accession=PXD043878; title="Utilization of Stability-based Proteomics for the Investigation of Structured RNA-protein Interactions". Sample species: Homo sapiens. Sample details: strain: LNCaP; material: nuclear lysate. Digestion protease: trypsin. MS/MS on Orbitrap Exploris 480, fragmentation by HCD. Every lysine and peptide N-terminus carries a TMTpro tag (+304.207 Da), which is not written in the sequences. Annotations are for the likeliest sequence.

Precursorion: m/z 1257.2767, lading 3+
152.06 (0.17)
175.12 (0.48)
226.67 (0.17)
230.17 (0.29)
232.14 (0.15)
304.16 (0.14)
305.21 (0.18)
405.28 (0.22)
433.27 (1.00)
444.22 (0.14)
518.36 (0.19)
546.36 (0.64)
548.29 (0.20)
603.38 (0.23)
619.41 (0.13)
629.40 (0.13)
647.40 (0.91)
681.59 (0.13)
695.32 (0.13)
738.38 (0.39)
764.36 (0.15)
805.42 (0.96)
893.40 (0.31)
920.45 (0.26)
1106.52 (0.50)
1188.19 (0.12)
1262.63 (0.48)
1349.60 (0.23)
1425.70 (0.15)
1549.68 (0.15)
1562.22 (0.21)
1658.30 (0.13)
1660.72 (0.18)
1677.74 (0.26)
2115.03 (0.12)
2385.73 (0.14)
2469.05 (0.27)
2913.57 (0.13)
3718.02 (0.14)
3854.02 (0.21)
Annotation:
ion	m/z
y1+ +R	175.12
y2+ +E	304.16
y4+ +LM	548.29
y7+ +SAV	805.42
y8+ +D	920.45
y10+ +GE	1106.52
y12+ +NE	1349.60
y14+ +AE	1549.68
y15+ +Q	1677.74
b1+ +Q	433.27
b2+ +L	546.36
b3+ +T	647.40
b21++	1425.70
y15-NH3+	1660.72
b3-H2O+	629.40
a1+	405.28
a2+	518.36
a3+	619.41
cleaved tag	305.21
Peptide: QLTPPEGSSKSEQDQAENEGEDSAVLMER (confidence 90%)
Chemical formula: C143[13C]14H255N39[15N]4O61S
Calculated monoisotopic mass: 3768.8245 Da
Matched intensity: 62%
Backbone bonds with an ion: 12 of 28
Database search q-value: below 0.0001
Precursor neutral mass: 3768.808 Da
Residues the ladder does not order: P4-D14, A16-E17, N18-E19, G20-E21, S23-V25, L26-M27